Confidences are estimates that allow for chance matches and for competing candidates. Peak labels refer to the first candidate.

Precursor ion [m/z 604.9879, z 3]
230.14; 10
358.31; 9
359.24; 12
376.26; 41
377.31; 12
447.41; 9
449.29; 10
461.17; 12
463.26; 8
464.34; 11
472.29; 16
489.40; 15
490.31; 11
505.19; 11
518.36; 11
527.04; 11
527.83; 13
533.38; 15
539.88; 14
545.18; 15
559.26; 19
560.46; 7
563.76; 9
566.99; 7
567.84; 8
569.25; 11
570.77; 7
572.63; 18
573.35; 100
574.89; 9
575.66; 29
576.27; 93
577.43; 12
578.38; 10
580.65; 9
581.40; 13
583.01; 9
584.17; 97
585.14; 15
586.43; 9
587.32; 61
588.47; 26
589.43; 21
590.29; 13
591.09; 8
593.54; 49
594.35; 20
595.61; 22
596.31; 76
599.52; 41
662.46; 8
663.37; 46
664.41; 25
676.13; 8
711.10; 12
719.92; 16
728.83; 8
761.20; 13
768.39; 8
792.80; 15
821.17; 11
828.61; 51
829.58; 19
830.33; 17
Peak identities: 376.26 = y1 | 489.40 = y2 | 711.10 = y10++ | 461.17 = b5++ | 518.36 = b6++ | 359.24 = y1-NH3 | 472.29 = y2-NH3 | 575.66 = b7++ or y8++ | 663.37 = y4 or b3 | 377.31 = y1 iso1
Shortlist:
#1 (tmt)-YRNEENDSSLK(tmt), 99%
Chemical formula: C71[13C]8H127N19[15N]2O27; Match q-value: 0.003; Source protein: PWWP domain-containing protein 2A (PWWP2A, Q96N64); Protein's organism: Homo sapiens

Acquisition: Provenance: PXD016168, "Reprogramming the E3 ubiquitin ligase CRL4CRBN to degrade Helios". In terms of species, the sample is from Homo sapiens. Recorded for this sample: run type: fraction series; strain: Jurkat; material: cells; health: T-cell acute lymphoblastic leukemia cell line; time: 4 hours; tmt channels: vehicle (DMSO) x3, ALV1 1 µM, ALV2 1 µM; fraction: 3. Enzyme: trypsin. Fragment spectra were generated by CID and measured on Orbitrap Fusion Lumos. Fragment m/z values are accurate only to about 0.5.